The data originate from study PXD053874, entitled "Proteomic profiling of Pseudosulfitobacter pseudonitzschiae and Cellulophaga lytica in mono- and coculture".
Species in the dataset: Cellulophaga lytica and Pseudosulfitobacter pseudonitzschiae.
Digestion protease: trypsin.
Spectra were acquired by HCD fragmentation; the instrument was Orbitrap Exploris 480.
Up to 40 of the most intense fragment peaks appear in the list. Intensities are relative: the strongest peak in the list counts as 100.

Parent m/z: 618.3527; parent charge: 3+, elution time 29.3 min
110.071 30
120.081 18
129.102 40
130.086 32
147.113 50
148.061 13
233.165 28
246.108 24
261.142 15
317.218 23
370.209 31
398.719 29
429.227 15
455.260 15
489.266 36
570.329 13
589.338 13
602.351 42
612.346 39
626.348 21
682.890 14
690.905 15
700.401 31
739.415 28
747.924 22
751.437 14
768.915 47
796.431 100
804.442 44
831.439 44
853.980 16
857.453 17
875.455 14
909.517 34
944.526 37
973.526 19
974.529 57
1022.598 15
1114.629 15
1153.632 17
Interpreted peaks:
110.071  imm(H)
129.102  y(1)-H2O
130.086  y(1)-NH3
147.113  y(1)
246.108  b(3)
317.218  y(3)
370.209  y(7)++
398.719  y(8)++
455.260  y(9)++
489.266  y(5)
570.329  y(16)+++
589.338  y(17)+++
602.351  y(6)
612.346  parent-H2O+++
626.348  b(12)++
682.890  b(13)++
690.905  y(13)++
700.401  b(7)
739.415  y(7)
747.924  y(14)++
768.915  b(15)++
796.431  y(8)
831.439  b(8)
909.517  y(9)
944.526  b(9)
1022.598  y(10)
1114.629  b(11)
1153.632  y(11)
Leading candidate: SGTLNKVMLIGHLGDAVK (prob. 99%)
Precursor error: +6.6 ppm
Bonds covered: 14 of 17
Neutral mass: 1852.036 Da